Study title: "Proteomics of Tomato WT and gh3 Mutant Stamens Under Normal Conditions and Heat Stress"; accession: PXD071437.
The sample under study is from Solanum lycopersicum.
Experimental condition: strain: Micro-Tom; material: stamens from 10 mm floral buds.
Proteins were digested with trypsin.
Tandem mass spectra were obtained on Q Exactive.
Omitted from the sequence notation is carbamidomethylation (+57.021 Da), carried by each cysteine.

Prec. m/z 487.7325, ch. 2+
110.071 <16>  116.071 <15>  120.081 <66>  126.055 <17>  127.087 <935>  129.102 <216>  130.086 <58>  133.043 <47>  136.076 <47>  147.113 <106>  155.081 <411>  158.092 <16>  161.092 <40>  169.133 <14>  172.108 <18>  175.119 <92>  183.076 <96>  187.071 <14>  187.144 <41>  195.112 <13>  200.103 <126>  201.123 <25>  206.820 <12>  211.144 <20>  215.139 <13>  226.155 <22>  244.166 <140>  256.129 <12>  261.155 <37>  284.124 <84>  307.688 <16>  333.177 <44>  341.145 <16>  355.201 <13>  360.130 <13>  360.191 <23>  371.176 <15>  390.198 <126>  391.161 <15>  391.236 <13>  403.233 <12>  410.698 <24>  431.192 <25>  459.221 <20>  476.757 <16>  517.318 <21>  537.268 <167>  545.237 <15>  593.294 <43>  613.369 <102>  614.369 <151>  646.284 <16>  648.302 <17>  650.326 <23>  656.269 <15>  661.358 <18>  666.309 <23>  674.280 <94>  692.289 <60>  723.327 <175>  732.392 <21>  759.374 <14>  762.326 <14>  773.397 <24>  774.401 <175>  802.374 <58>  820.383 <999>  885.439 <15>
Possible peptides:
1. GPPGEFGGEK (99%)
Precursor error: -0.1 ppm | Matched intensity: 67% | Bonds covered: 8 of 9 | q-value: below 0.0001 | Neutral mass: 973.450 Da
Peaks accounted for: 120.081 imm F; 127.087 a2; 129.102 y1-18; 130.086 y1-17; 147.113 y1; 155.081 b2; 187.071 internal-GE; 195.112 internal-PP; 284.124 internal-PGE; 333.177 y3; 390.198 y4; 391.161 internal-GEFG; 410.698 y8(2+); 431.192 internal-PGEF; 459.221 y9(2+); 537.268 y5; 545.237 internal-PGEFGG; 648.302 y6-18; 666.309 y6; 723.327 y7; 802.374 y8-18; 820.383 y8